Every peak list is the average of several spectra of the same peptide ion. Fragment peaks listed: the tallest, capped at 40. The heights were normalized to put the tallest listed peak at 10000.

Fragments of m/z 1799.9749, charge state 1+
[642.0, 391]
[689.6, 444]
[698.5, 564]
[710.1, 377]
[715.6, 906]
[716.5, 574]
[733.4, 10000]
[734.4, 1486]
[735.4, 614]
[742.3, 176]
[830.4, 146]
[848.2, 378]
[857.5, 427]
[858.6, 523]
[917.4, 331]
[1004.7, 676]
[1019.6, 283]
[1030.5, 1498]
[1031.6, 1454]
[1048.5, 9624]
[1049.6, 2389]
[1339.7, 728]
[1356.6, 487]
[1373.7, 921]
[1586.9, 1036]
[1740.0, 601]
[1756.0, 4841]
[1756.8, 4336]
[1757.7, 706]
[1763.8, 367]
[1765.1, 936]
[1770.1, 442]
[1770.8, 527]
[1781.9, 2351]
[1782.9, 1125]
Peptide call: TILVPIDISDSELTQR 90%
Formula: C78H134N20O28; Calculated monoisotopic mass: 1798.9676 Da; Bond coverage: 3 of 15; Organism: Escherichia coli; Order not fixed by the main ion series: T1-V4, P5-D7, I8-D10, S11-R16
Peak annotations: 733.4 y6, 734.4 y6 isotope, 830.4 y7-H2O, 1030.5 y9-H2O, 1048.5 y9, 1373.7 y12, 1781.9 prec-H2O

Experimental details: The sample originates from Escherichia coli. Fragmented by CID. MS2 resolution: low (0.5 m/z tolerance).